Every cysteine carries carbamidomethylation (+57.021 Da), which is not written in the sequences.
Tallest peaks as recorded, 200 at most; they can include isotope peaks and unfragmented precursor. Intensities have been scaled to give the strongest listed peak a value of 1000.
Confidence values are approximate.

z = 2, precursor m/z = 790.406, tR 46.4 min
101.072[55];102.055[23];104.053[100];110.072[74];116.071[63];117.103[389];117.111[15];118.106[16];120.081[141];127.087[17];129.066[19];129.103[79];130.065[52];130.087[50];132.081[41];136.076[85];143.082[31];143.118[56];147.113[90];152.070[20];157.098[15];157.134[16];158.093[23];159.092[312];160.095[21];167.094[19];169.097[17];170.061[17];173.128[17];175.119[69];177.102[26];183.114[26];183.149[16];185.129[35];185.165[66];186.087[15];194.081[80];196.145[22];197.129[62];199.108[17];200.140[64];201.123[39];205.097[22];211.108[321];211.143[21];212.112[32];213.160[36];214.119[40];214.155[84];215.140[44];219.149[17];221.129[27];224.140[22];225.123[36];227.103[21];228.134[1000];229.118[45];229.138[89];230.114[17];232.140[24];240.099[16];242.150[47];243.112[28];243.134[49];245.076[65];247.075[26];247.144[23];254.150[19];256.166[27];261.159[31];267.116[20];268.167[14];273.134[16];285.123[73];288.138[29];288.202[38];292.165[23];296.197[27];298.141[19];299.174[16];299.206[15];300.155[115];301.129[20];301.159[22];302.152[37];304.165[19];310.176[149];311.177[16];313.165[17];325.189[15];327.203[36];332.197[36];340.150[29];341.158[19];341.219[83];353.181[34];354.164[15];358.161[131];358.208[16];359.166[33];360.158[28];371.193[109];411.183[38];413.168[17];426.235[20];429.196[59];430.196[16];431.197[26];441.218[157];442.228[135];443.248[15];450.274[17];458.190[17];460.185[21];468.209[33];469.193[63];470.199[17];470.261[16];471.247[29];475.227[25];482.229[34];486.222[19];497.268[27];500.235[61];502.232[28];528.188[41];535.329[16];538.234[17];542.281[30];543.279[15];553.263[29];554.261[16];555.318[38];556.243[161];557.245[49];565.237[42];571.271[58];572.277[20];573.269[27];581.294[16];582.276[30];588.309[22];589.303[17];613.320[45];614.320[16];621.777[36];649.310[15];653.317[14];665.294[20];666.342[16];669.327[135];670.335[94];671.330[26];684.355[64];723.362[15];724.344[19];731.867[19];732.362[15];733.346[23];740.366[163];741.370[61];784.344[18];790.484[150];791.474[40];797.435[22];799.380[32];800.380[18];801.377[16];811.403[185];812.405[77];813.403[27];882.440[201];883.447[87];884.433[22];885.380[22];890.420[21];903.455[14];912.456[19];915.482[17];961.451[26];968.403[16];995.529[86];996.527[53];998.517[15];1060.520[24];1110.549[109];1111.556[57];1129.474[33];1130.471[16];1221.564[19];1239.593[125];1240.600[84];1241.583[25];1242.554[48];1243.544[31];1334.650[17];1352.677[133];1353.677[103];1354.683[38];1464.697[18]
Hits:
- VQIEDLAAALDMYK, 0.99
Mods: none
Chemical formula: C70H114N16O23S
Monoisotopic mass: 1578.7963 Da
Cleavages seen: 12 of 13
Neutral mass: 1578.797 Da
Residues whose order the peaks leave open: V1-Q2
Assigned peaks: y1 at 147.113, y2 at 310.176, y3 at 441.218, y4 at 556.243, y5 at 669.327, y6 at 740.366, y7 at 811.403, y8 at 882.440, y9 at 995.529, y10 at 1110.549, y11 at 1239.593, y12 at 1352.677, b2 at 228.134, b3 at 341.219, b4 at 470.261, y1-H2O at 129.103, y1-NH3 at 130.087, y2-H2O at 292.165, y4-H2O at 538.234, y13-H2O(2+) at 731.867, b2-NH3 at 211.108, a2 at 200.140, int AA at 143.082, int LA-CO at 157.134, int LA at 185.129, int DL-CO at 201.123, int AAA at 214.119, int QI-CO at 214.155, int IE-CO at 215.140, int IE-H2O at 225.123, int DL at 229.118, int QI at 242.150, int IE at 243.134, int ED at 245.076, int DM at 247.075, int LAA at 256.166, int DLA at 300.155, int LAAA at 327.203, int IED-H2O at 340.150, int QIE-H2O at 353.181, int IED at 358.161, int LDM at 360.158, int QIE at 371.193, int EDLA at 429.196, int ALDM at 431.197, int IEDL at 471.247, int QIED at 486.222, Imm-Q at 101.072, Imm-E at 102.055, Imm-M at 104.053, Imm-Y at 136.076, b2-NH3 iso1 at 212.112, b2 iso1 at 229.138, int DLA iso1 at 301.159, y2 iso1 at 311.177, int IED iso1 at 359.166, int EDLA iso1 at 430.196, y4 iso1 at 557.245, y5 iso1 at 670.335, y13-H2O(2+) iso1 at 732.362, y6 iso1 at 741.370, y7 iso1 at 812.405, y7 iso2 at 813.403, y8 iso1 at 883.447, y9 iso1 at 996.527, y10 iso1 at 1111.556, y11 iso1 at 1240.600, y12 iso1 at 1353.677, y12 iso2 at 1354.683

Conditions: The sample was prepared from Methylomonas sp. Sample conditions: strain: DH-1; material: cells; medium: nitrate mineral salts medium with 20% methane. Protease for the digest: trypsin. Fragmentation: HCD; instrument: Q Exactive Plus.